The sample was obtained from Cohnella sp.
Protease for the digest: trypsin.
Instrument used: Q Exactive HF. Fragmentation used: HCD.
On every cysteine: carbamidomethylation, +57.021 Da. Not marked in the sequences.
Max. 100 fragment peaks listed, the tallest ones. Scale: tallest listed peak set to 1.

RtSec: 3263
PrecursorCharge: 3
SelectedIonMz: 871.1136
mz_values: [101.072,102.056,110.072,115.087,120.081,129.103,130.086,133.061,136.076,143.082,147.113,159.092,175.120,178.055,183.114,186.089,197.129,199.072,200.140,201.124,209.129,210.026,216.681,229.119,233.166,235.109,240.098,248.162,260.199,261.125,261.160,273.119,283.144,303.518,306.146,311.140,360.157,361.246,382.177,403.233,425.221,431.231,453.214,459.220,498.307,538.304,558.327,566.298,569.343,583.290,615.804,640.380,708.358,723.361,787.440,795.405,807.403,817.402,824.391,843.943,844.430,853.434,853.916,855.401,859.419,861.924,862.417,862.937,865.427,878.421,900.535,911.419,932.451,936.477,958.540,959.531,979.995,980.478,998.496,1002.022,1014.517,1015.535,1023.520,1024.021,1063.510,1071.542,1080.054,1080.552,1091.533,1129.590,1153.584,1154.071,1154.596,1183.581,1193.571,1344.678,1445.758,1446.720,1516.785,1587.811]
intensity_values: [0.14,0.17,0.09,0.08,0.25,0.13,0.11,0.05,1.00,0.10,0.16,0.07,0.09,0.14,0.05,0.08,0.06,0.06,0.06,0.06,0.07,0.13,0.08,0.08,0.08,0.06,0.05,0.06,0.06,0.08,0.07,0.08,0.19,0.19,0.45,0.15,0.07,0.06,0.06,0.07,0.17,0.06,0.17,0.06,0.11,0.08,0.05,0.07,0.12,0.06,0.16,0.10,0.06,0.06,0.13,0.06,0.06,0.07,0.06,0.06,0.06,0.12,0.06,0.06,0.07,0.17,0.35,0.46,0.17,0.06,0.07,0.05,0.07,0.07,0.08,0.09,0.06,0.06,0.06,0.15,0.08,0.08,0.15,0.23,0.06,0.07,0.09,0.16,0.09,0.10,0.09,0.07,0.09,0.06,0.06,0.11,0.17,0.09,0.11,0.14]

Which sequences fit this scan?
{"AAYFLSSGQVAATTNNDLFAAHITK": 0.99}

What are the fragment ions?
imm. Q (101.072) | imm. H (110.072) | a2+ (115.087) | imm. F (120.081) | y1-H2O+ (129.103) | y1-NH3+ (130.086) | imm. Y (136.076) | b2+ (143.082) | y1+ (147.113) | LS-H2O internal (183.114) | GQ internal (186.089) | LS internal (201.124) | DL internal (229.119) | FL-CO internal (233.166) | AY internal (235.109) | y2+ (248.162) | FL internal (261.160) | SGQ internal (273.119) | YF-CO internal (283.144) | b3+ (306.146) | YF internal (311.140) | y3+ (361.246) | AYF internal (382.177) | LFAA internal (403.233) | a4+ (425.221) | b4+ (453.214) | y4+ (498.307) | a5+ (538.304) | b5+ (566.298) | y5+ (569.343) | y6+ (640.380) | y13++ (723.361) | y7+ (787.440) | y16++ (843.943) | precursor-NH3+++ (865.427) | y8+ (900.535) | y18++ (936.477) | y19++ (979.995) | y20-H2O++ (1014.517) | y20++ (1023.520) | y20++ isotope (1024.021) | y21-NH3++ (1071.542) | y21++ (1080.054) | y21++ isotope (1080.552) | y10+ (1129.590) | y22++ (1153.584) | y12+ (1344.678) | y13+ (1445.758) | y14+ (1516.785) | y15+ (1587.811)

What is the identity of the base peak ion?
The peak at m/z 136.076 belongs to imm. Y, i.e. the immonium ion of tyrosine.

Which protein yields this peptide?
Extracellular solute-binding protein (KB449_27180, A0ABT6TP85, Cohnella hashimotonis), residues 375 to 399.